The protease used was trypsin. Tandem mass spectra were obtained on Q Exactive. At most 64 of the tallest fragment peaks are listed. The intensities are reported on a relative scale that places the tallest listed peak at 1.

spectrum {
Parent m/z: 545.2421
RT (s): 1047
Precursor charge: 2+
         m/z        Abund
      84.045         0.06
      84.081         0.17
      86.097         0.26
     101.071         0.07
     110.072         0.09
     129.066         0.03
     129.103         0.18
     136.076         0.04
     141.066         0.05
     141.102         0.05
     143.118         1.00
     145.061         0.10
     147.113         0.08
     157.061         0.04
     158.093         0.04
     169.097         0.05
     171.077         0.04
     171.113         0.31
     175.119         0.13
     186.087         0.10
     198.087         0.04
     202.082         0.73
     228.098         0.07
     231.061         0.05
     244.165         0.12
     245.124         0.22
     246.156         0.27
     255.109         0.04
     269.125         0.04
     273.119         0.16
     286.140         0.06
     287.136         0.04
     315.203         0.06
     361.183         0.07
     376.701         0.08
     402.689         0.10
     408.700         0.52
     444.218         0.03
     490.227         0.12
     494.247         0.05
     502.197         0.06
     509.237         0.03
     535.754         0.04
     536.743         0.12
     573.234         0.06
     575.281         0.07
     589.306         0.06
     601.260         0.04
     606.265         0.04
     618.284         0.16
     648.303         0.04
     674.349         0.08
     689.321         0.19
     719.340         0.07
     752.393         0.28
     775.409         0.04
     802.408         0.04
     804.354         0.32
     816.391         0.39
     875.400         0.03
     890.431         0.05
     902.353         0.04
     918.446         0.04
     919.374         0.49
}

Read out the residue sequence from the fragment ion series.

The precursor, m/z 545.2421 with charge state 2+, has neutral mass 1088.470 Da.

y ions read from the C-terminal end; the starting point is water plus a proton (19.018):
y1 175.119: +156.101 = R
y2 246.156: +71.037 = A
y3 361.183: +115.027 = D
y4 490.227: +129.044 = E
y5 618.284: +128.057 = Q
y6 689.321: +71.037 = A
y7 804.354: +115.033 = D
Interval from the last y ion to the full peptide (MH+): 285.12 = an unread stretch

Reading, N- to C-terminus: (285.12 Da)DAQEDAR (unresolved stretches are given as masses).

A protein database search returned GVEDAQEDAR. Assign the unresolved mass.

285.12: GVE, 285.132 by calculation
The whole peptide comes to 1088.473 Da, against 1088.470 measured.

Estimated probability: 0.99
Fragment matches:
y7 804.354
y2 246.156
y6 689.321
a2 129.103
y5 618.284
y1 175.119
y4 490.227
imm. Q 101.071
y3 361.183
imm. E-H2O 84.045
b3 286.140
y1-NH3 158.093
y5-NH3 601.260